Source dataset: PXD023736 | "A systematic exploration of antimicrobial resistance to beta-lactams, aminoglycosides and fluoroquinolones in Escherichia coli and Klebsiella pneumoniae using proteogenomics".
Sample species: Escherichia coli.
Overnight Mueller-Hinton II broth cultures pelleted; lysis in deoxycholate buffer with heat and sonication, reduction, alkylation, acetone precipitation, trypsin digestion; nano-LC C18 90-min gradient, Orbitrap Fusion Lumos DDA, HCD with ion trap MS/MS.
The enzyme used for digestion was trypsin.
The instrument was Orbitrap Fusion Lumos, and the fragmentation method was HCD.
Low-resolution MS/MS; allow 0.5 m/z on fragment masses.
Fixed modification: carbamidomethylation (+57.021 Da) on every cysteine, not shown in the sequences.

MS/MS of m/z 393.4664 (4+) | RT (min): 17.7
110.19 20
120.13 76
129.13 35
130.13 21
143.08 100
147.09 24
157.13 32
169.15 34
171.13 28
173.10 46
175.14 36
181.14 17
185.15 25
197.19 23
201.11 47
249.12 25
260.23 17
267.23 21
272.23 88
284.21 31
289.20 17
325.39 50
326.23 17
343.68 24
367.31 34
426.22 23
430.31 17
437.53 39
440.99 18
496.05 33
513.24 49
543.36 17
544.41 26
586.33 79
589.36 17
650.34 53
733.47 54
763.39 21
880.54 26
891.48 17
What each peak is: y_1 (175.14); y_3 (289.20); y_4 (426.22); y_5 (513.24); y_6 (650.34); y_7 (763.39); y_8 (891.48); y_9++ (496.05); y_10++ (544.41); b_2 (171.13); b_3 (284.21); y_1-H2O (157.13); b_3-NH3 (267.23); a_2 (143.08); imm(H) (110.19)
Call: GLLAEPVQIHSHGGR
Match confidence: high, 99%
Mods: none | Elemental formula: C68H111N23O20 | Precursor error: -0.7 ppm | Backbone bonds with an ion: 11 of 14 | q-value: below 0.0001 | Source protein: Citrate lyase alpha chain (citF, P75726) | Stretches of unproven order: G1-L2, A4-E5